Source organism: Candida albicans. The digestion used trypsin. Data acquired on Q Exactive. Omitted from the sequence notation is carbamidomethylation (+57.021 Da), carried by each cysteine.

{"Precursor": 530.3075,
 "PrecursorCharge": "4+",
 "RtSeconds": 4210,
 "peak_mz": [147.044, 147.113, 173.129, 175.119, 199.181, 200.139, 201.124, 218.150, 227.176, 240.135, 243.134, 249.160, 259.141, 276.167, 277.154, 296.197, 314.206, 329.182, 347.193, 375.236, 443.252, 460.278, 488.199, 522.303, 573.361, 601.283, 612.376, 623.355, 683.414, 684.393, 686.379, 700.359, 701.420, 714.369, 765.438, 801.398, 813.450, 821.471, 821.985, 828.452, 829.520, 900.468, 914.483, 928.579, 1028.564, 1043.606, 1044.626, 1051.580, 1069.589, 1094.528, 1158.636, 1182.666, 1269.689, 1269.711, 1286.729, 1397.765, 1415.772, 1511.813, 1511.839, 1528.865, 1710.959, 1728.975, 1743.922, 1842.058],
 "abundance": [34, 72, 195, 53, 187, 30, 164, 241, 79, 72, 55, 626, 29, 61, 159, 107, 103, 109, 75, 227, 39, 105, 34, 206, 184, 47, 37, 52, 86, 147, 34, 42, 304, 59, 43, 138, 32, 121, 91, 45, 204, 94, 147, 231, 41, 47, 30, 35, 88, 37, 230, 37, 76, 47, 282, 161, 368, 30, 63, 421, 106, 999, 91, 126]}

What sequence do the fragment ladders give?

A neutral mass of 2117.201 Da follows from the precursor at m/z 530.3075 with charge 4+.

Reading from the C-terminal end, the y series starts at water plus a proton (19.018):
y1 147.113: +128.095 = K
y2 218.150: +71.037 = A
y3 347.193: +129.043 = E
y4 460.278: +113.085 = L/I
y5 573.361: +113.083 = L/I
y6 701.420: +128.059 = Q
y7 829.520: +128.100 = K
y8 928.579: +99.059 = V
y9 1043.606: +115.027 = D
y10 1158.636: +115.030 = D
y11 1286.729: +128.093 = K
y12 1415.772: +129.043 = E
y13 1528.865: +113.093 = L/I
y15 1728.975: +200.110 = possibly L/I + S, or T + V (order not shown)
y16 1842.058: +113.083 = L/I
What is left from the last y ion to MH+: 276.15 = possibly L/I + Y (order not shown)

These singly charged ions give only part of the sequence: <gap 276.15>L<gap 200.110>LEKDDVKQLLEAK. I and L are not distinguished.

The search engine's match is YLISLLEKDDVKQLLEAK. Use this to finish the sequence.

- YL: calculated 276.147, observed 276.15
- SL: calculated 200.116, observed 200.110
Peptide mass: 2117.198 Da (calculated).

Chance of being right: 99%
Peak annotations: 1728.98 (y15); 249.16 (a2); 1528.87 (y13); 1415.77 (y12); 701.42 (y6); 1286.73 (y11); 218.15 (y2); 928.58 (y8); 1158.64 (y10); 522.30 (y9++); 829.52 (y7); 199.18 (internal-LI-CO); 573.36 (y5); 201.12 (y2-NH3); 1397.77 (y12-H2O); 277.15 (b2); 684.39 (y6-NH3); 1842.06 (y16); 821.47 (y14++); 329.18 (y3-H2O); 296.20 (internal-LIS-H2O); 1710.96 (y15-H2O); 460.28 (y4); 314.21 (internal-LIS); 683.41 (y6-H2O); 227.18 (internal-LI); 347.19 (y3); 147.11 (y1); 1511.84 (y13-NH3); 243.13 (internal-LE); 1269.71 (y11-NH3); 1043.61 (y9); 443.25 (y4-NH3); 488.20 (internal-EKDD); 200.14 (y2-H2O); 259.14 (b2-H2O)